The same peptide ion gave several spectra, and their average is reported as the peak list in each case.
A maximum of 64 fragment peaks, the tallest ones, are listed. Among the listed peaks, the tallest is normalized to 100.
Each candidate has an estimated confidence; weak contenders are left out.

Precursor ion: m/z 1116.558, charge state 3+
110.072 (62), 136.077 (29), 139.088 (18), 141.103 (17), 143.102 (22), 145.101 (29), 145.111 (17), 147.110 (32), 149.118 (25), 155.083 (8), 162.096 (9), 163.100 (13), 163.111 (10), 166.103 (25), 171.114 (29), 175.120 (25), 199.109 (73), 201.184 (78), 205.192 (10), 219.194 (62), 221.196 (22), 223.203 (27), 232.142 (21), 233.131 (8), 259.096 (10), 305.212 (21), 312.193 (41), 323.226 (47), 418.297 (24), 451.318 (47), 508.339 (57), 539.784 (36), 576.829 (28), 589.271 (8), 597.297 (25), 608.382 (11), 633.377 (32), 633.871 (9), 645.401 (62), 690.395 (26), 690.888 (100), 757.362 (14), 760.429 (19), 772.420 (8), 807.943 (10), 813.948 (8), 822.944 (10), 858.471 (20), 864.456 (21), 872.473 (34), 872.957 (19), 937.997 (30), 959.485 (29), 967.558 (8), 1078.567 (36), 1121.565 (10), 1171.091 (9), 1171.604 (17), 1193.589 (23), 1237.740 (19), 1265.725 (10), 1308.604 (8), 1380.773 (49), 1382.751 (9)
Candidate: [iTRAQ8plex]-FRPYVGAGIN[Deamidated]YTTFFDN[Deamidated]GFNDHGK[iTRAQ8plex]
Estimated confidence: confident
Molecular formula: C141[13C]14H219N37[15N]2O44
Calculated mass: 3346.6509 Da
Explained intensity: 48%
Backbone bonds with an ion: 14 of 23
Protein: Outer membrane protein W (ompW, P0A915)
Position in protein: 117-140
Order taken from the database: F1-R2, P3-V5, G6-G8, T13-F15, G18-N20
Peak identities:
110.072 62 H immonium
136.077 29 Y immonium
139.088 18 unknown
141.103 17 unknown
143.102 22 unknown
145.101 29 unknown
145.111 17 unknown
147.110 32 unknown
149.118 25 unknown
155.083 8 unknown
162.096 9 unknown
163.100 13 unknown
163.111 10 unknown
166.103 25 unknown
171.114 29 internal GI
175.120 25 unknown
199.109 73 unknown
201.184 78 unknown
205.192 10 unknown
219.194 62 unknown
221.196 22 unknown
223.203 27 unknown
232.142 21 unknown
233.131 8 unknown
259.096 10 unknown
305.212 21 cleaved tag
312.193 41 unknown
323.226 47 unknown
418.297 24 unknown
451.318 47 y1+
508.339 57 y2+
539.784 36 y7++
576.829 28 b8++
589.271 8 unknown
597.297 25 y8++
608.382 11 b2+
633.377 32 b9++
633.871 9 b9++ M+1
645.401 62 y3+
690.395 26 unknown
690.888 100 b10++
757.362 14 unknown
760.429 19 y4+
772.420 8 b11++
807.943 10 unknown
813.948 8 b12-H2O++
822.944 10 b12++
858.471 20 unknown
864.456 21 b13-H2O++
872.473 34 unknown
872.957 19 unknown
937.997 30 b14-H2O++
959.485 29 unknown
967.558 8 b5+
1078.567 36 y7+
1121.565 10 unknown
1171.091 9 unknown
1171.604 17 unknown
1193.589 23 y8+
1237.740 19 a9+
1265.725 10 b9+
1308.604 8 y9+
1380.773 49 b10+
1382.751 9 unknown

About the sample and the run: The specimen is from Escherichia coli. Ion dissociation was performed by HCD.